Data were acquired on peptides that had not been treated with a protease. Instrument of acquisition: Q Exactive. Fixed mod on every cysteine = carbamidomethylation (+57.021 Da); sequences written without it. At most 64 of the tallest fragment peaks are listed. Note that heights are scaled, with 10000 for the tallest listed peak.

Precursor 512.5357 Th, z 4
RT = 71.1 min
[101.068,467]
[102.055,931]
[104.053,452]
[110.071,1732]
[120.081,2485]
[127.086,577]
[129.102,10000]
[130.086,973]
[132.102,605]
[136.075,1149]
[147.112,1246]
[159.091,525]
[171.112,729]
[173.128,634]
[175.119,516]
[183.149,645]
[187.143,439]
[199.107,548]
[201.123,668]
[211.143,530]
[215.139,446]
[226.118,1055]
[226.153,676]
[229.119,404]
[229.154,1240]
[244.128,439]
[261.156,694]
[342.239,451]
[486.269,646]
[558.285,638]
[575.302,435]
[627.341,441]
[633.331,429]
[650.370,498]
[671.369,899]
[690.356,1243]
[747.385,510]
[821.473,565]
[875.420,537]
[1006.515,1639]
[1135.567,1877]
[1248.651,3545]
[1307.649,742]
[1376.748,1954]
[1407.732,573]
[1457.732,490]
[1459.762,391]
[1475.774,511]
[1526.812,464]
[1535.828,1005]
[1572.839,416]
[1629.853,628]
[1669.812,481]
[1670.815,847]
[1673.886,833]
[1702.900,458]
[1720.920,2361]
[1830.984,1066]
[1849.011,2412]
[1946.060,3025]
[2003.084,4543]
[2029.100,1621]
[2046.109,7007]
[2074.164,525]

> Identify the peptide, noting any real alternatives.
TPKGSSLKIEERAEFLNK
Certainty: 0.99
Other candidates: none found

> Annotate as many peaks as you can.
y1 = 147.112, y2 = 261.156, y9 = 1135.567, y10 = 1248.651, y11 = 1376.748, y15 = 1720.920, y16 = 1849.011, y17 = 1946.060, b2 = 199.107, b6 = 558.285, b7 = 671.369, b14 = 1526.812, b15 = 1673.886, y1-18 = 129.102, y1-17 = 130.086, y2-17 = 244.128, y15-18 = 1702.900, y16-18 = 1830.984, a2 = 171.112, imm. E = 102.055, imm. F = 120.081

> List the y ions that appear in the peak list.
y1, y2, y9, y10, y11, y15, y16 and y17.

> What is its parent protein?
Caldesmon 1 (Cald1, E9QA15), residues 614 to 631.

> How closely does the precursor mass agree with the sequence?
Error in ppm: +1.3 (calculated m/z 512.5350).

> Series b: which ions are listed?
b2, b6, b7, b14 and b15.